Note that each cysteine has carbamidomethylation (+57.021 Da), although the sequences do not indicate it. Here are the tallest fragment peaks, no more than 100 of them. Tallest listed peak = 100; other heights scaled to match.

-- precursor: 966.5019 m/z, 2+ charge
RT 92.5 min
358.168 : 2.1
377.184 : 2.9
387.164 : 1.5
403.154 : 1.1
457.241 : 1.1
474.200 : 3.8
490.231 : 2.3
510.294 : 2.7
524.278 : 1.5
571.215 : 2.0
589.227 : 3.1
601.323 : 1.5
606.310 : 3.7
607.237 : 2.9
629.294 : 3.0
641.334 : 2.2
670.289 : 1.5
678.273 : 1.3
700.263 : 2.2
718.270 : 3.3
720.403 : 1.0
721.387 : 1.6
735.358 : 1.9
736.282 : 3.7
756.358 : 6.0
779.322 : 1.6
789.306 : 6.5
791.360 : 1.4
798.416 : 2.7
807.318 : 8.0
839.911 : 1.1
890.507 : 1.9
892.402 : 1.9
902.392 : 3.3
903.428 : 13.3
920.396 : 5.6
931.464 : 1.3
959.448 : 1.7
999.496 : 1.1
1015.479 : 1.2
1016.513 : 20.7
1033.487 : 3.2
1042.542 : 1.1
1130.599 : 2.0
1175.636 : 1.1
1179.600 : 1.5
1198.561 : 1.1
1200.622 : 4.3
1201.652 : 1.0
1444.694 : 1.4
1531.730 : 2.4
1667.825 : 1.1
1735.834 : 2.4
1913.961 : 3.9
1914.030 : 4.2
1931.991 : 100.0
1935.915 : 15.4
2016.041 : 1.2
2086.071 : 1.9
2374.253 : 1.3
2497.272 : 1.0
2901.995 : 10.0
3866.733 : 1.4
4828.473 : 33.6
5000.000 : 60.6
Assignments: 720.40 = y6, 890.51 = y8 +AV, 1175.64 = y10 +WV, 358.17 = b3 +KDN, 457.24 = b4 +V, 629.29 = b6 +GD, 1931.99 = prec
Candidates:
#1 KDNVGDQWVAVISEIMK (0.90)
Mods: none
Elemental formula: C85H138N22O27S
Theoretical neutral mass: 1930.9822 Da
Explained intensity: 28%
Backbone bonds with an ion: 6 of 16
Neutral mass: 1930.989 Da
Stretches of unproven order: K1-N3, G5-D6, W8-V9, A10-V11, I12-K17

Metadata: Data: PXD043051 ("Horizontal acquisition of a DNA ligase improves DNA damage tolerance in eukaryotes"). Biological source: Adineta vaga. Conditions of this sample: material: whole animal soluble protein extract. Protein cleavage by trypsin. The spectra were recorded on timsTOF Pro.